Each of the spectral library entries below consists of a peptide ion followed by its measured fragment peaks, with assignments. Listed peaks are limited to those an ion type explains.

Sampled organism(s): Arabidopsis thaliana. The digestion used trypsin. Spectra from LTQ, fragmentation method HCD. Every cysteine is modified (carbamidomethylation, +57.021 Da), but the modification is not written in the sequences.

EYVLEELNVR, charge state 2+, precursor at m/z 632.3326
136.075; 31.9 [immonium Y]
158.092; 4.7 [y1-NH3]
175.119; 31.1 [y1]
185.164; 15.2 [int VL-CO]
213.159; 9.0 [int VL]
215.138; 8.3 [int LE-CO]
243.133; 9.1 [int LE]
265.117; 76.2 [a2]
274.187; 3.3 [y2]
275.101; 14.5 [b2-H2O]
293.112; 64.9 [b2]
371.200; 4.0 [y3-NH3]
372.177; 4.7 [int LEE]
374.168; 18.9 [b3-H2O]
388.227; 10.9 [y3]
392.179; 15.0 [b3]
501.313; 27.7 [y4]
630.355; 48.7 [y5]
741.385; 8.1 [y6-H2O]
759.398; 87.8 [y6]
872.481; 100.0 [y7]
953.542; 4.4 [y8-H2O]
971.549; 42.3 [y8]
Est. probability: 99%

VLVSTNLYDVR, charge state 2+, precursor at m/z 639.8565
136.075; 23.6 [immonium Y]
158.091; 11.9 [y1-NH3]
159.111; 7.7 [int VS-CO]
175.118; 52.2 [y1]
185.164; 100.0 [a2]
187.107; 12.6 [int VS]
213.159; 92.3 [b2]
216.096; 12.5 [int TN]
274.186; 76.2 [y2]
389.212; 7.9 [y3]
535.251; 5.3 [y4-NH3]
552.274; 15.0 [y4]
665.355; 7.4 [y5]
779.398; 15.3 [y6]
880.447; 23.7 [y7]
949.468; 7.3 [y8-H2O]
950.458; 5.9 [y8-NH3]
967.479; 91.8 [y8]
1048.541; 5.6 [y9-H2O]
1066.549; 67.7 [y9]
1179.623; 8.4 [y10]
Est. probability: 99%